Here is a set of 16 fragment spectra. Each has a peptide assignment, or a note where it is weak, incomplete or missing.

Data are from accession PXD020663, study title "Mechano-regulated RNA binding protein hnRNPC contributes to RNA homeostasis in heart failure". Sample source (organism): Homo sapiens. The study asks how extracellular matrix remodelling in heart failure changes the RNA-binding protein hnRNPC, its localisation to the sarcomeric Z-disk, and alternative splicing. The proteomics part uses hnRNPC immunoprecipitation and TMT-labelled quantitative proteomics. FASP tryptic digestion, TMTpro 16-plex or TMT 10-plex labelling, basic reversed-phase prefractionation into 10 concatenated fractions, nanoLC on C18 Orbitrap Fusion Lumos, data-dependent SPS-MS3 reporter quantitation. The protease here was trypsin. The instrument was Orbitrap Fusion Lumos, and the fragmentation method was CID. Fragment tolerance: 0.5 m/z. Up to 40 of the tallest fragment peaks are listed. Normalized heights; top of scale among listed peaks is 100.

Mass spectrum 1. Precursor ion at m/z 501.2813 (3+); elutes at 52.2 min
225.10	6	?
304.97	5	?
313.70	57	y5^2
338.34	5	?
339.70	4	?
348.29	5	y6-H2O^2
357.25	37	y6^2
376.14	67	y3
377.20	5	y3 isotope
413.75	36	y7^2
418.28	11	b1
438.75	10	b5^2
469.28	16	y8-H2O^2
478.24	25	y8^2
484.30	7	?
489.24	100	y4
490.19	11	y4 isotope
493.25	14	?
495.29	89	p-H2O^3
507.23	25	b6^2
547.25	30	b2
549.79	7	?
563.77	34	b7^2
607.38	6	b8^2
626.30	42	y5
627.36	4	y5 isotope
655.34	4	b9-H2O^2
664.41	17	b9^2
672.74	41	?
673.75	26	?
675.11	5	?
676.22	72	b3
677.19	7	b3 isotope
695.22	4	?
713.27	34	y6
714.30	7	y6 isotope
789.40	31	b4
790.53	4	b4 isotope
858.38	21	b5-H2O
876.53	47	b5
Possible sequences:
1. (+304.21)-LEELSHLSNR, probability 0.99
Modifications: a TMTpro tag on the N-terminus; Protein match: Myozenin-2 (MYOZ2, Q9NPC6)

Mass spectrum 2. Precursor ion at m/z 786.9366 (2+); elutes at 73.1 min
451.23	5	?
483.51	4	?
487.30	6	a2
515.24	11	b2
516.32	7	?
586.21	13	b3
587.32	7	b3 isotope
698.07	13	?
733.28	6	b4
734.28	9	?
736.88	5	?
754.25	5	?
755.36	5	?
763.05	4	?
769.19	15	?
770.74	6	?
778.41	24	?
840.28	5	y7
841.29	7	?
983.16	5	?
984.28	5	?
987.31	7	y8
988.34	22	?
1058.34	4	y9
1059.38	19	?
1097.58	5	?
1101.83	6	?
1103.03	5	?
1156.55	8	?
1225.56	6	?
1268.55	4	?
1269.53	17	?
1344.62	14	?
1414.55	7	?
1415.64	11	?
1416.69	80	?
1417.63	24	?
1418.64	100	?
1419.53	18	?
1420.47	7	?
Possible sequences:
1. (+304.21)-PLAFSYLQSSR, probability 0.45

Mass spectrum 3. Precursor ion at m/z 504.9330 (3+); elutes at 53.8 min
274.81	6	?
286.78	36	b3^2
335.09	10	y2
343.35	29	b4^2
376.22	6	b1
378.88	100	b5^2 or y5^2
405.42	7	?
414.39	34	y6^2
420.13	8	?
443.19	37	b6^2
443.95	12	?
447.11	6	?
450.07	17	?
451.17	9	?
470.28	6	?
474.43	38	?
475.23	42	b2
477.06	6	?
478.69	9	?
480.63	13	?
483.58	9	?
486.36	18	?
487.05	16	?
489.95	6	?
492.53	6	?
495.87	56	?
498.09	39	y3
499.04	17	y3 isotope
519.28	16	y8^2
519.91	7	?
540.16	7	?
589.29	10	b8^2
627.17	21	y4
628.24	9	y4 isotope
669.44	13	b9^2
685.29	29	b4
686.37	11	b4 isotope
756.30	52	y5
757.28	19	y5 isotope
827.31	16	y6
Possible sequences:
1. (+304.21)-AVPLAEEYC(+57.02)R at M+1, probability 0.99
Modifications: a TMTpro tag on the N-terminus and carbamidomethylation on C9; Protein match: Inactive ADP-ribosyltransferase ARH2 (ADPRHL1, Q8NDY3)

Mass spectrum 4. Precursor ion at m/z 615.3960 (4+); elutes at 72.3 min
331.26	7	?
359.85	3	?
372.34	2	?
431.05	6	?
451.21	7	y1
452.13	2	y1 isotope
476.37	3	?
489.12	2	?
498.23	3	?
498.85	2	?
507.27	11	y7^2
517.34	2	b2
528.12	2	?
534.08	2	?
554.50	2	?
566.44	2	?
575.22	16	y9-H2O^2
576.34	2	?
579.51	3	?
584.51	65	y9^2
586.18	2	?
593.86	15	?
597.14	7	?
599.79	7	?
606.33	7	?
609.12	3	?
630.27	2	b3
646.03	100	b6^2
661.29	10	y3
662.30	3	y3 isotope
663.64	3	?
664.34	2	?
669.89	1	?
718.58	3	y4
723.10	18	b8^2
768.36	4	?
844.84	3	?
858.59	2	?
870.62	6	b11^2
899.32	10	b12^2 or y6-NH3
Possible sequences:
1. (+304.21)-VIILDK(+304.21)PGPPTGPIK(+304.21) at M+1, probability 0.99
Modifications: a TMTpro tag on the N-terminus, a TMTpro tag on K6 and a TMTpro tag on K15; Protein match: Titin (TTN, Q8WZ42)

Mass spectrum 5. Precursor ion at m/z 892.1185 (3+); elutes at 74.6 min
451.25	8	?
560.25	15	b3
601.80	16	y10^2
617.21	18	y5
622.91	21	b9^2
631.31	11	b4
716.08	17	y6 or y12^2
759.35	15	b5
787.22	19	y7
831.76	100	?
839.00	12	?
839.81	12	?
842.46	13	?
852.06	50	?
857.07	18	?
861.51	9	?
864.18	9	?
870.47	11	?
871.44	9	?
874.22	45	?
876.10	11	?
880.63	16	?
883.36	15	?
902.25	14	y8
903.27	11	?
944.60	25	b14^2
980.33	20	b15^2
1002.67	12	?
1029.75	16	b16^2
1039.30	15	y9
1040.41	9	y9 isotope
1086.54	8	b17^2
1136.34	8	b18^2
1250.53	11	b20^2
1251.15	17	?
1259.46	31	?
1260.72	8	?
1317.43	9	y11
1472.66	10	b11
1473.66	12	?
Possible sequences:
1. (+304.21)-AAIAQELNELDYHDAVNVNDR, probability 0.99
Modifications: a TMTpro tag on the N-terminus; Protein match: Alpha-actinin-2 (ACTN2, P35609)

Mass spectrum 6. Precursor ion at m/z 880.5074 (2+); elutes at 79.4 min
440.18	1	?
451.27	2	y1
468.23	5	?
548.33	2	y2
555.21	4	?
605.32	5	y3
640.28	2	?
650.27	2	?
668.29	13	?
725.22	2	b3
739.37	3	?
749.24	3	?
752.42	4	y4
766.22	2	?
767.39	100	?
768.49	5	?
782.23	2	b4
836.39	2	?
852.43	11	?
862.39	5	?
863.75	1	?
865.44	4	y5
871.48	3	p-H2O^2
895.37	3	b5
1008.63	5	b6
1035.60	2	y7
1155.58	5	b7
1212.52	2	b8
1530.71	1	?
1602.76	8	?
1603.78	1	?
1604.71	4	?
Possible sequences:
1. (+304.21)-PC(+57.02)YGILFGPK(+304.21), probability 0.90
Modifications: a TMTpro tag on the N-terminus, carbamidomethylation on C2 and a TMTpro tag on K10; Protein match: Cysteine-rich protein 2 (CRIP2, P52943)

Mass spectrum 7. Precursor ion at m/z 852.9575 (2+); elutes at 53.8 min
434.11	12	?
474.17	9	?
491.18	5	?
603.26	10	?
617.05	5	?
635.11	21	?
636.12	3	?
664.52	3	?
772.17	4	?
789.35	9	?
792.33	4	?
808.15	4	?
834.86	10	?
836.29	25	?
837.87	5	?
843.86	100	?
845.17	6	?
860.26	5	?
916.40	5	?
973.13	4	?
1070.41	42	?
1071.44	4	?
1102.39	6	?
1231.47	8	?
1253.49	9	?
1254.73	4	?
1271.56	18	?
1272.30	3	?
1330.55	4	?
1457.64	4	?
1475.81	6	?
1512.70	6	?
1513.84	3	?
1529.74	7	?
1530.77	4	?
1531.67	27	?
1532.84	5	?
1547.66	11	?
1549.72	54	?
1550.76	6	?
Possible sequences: no peptide assigned

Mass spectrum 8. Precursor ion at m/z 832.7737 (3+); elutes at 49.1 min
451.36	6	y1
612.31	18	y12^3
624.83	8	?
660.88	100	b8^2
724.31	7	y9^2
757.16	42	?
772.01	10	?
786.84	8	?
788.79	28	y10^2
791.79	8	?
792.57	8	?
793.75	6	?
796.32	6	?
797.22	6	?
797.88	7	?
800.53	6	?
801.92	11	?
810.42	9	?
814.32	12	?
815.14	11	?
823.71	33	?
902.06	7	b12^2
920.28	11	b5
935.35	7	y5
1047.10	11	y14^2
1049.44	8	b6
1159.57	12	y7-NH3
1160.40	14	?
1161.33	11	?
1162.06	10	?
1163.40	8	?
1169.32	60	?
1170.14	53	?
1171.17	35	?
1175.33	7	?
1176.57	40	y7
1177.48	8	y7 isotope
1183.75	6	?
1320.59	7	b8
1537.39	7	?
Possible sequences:
1. (+304.21)-VEEEEERN(+0.98)QILQNEK(+304.21), probability 0.90
Modifications: a TMTpro tag on the N-terminus, deamidation on N8 and a TMTpro tag on K15; Protein match: Myosin-10 (MYH10, P35580)

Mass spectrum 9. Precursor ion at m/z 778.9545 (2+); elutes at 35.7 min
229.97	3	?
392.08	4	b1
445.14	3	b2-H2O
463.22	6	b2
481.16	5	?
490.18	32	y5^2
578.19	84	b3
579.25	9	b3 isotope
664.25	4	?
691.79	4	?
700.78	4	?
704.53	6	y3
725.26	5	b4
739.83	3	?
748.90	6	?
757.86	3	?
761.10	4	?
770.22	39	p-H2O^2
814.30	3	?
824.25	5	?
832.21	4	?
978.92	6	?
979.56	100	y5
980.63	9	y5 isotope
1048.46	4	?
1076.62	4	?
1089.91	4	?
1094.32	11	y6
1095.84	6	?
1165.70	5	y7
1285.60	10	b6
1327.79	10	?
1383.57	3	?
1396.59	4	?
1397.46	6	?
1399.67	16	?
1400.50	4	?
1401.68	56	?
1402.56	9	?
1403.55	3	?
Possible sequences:
1. (+304.21)-SAN(+0.98)FQK(+304.21)PR, probability 0.99
Modifications: a TMTpro tag on the N-terminus, deamidation on N3 and a TMTpro tag on K6; Protein match: Myosin-7 (MYH7, P12883)

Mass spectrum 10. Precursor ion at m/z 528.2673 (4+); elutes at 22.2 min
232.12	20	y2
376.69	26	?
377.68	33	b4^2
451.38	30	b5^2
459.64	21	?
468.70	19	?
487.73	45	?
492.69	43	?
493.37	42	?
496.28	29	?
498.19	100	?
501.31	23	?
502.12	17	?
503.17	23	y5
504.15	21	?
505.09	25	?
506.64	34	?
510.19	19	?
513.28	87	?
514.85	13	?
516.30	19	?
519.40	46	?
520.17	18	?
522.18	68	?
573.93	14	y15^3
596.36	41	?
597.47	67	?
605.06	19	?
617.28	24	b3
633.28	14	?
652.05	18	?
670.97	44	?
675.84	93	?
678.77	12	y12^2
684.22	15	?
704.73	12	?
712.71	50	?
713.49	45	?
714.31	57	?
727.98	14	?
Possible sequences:
1. (+304.21)-SPQHFHRP(+15.99)GNEPSSGR, probability 0.20
2. (+304.21)-SPQHFHRPGNEP(+15.99)SSGR, probability 0.10
The site of the modification is ambiguous.

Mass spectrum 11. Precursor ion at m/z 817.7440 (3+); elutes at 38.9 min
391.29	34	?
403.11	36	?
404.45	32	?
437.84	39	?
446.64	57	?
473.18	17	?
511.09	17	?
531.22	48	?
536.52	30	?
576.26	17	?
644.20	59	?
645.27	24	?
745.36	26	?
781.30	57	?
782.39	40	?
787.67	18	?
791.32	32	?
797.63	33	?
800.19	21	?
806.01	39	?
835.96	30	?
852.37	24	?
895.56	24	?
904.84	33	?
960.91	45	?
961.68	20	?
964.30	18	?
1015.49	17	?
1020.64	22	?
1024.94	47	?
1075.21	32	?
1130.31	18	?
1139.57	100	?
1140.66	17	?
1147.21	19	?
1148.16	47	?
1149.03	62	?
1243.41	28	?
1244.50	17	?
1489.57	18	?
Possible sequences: not identified

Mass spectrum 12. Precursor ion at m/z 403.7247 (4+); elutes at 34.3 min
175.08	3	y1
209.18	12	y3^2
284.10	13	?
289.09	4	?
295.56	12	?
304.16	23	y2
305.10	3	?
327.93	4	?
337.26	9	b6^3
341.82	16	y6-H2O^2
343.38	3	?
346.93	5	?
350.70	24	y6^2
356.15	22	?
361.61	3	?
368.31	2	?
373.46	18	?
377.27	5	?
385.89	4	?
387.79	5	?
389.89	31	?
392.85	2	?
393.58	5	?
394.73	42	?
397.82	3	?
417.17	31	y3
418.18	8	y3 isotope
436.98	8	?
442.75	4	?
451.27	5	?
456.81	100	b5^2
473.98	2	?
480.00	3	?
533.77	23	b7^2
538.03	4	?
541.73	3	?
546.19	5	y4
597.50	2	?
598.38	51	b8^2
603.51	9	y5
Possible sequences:
1. K(+304.21)DHNIPGELER, probability 0.80
2. (+304.21)-KDHNIPGELER, probability 0.15
The site of the modification is ambiguous.
Protein match: Myosin-10 (MYH10, P35580)

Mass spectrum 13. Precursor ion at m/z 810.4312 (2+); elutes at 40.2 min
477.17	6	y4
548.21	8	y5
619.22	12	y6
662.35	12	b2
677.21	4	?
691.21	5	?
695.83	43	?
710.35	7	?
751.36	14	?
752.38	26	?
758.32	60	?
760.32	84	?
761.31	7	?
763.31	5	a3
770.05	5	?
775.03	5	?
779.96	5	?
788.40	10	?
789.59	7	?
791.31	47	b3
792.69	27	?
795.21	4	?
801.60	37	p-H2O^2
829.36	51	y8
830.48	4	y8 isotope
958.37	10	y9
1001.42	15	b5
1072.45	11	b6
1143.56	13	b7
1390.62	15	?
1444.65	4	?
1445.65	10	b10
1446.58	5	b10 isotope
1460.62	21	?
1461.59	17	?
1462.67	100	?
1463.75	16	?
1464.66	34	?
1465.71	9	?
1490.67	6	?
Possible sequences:
1. (+304.21)-EK(+100.02)EPIAASTNR, probability 0.90
Modifications: a TMTpro tag on the N-terminus and succinylation on K2; Protein match: Spectrin alpha chain, non-erythrocytic 1 (SPTAN1, Q13813)

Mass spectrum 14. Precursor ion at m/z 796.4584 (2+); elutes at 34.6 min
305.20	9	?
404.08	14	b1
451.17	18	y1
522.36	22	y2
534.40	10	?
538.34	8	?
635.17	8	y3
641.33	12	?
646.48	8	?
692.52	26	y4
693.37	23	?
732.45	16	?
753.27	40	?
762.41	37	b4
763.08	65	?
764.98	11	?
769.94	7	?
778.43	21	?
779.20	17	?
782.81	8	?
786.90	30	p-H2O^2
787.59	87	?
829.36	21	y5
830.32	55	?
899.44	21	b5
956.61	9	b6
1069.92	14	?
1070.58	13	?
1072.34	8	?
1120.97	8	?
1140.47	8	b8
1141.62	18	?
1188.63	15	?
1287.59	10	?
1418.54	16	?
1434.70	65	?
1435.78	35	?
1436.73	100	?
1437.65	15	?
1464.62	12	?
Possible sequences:
1. (+304.21)-VENDHGIAK(+304.21) at M+1, probability 0.99
Modifications: a TMTpro tag on the N-terminus and a TMTpro tag on K9; Protein match: Titin (TTN, Q8WZ42)

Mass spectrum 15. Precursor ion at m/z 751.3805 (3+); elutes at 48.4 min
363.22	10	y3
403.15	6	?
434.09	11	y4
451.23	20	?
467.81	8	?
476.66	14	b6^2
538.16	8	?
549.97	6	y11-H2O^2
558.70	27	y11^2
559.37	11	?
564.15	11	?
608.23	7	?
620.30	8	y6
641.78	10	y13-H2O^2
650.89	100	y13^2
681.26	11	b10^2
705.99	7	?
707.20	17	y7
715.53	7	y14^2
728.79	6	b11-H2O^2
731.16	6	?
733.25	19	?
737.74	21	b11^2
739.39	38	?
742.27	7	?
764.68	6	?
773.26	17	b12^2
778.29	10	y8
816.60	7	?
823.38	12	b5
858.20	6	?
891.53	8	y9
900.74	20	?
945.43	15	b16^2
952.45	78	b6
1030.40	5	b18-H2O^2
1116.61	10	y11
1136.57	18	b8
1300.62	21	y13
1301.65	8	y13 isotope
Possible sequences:
1. (+304.21)-TSN(+0.98)SQEPSPQLASSVASTR, probability 0.90
2. (+304.21)-TSNSQ(+0.98)EPSPQLASSVASTR, probability 0.05
The site of the modification is ambiguous.
Modifications: a TMTpro tag on the N-terminus and deamidation on N3; Protein match: Isoform 6 of PDZ and LIM domain protein 5 (PDLIM5, Q96HC4-6)

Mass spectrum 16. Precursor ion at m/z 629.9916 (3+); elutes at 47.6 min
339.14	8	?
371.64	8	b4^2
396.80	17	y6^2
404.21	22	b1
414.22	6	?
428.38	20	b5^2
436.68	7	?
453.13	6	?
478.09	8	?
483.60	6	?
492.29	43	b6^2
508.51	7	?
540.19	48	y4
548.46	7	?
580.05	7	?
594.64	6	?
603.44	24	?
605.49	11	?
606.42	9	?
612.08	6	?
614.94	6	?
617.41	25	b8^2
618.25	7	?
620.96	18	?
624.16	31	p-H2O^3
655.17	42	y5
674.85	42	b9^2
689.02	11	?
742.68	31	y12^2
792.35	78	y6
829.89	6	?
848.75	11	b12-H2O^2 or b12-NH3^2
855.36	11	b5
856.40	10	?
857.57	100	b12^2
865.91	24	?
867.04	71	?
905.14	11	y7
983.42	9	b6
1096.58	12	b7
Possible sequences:
1. (+304.21)-VGQH(+15.99)LQLHDSYDR, probability 0.60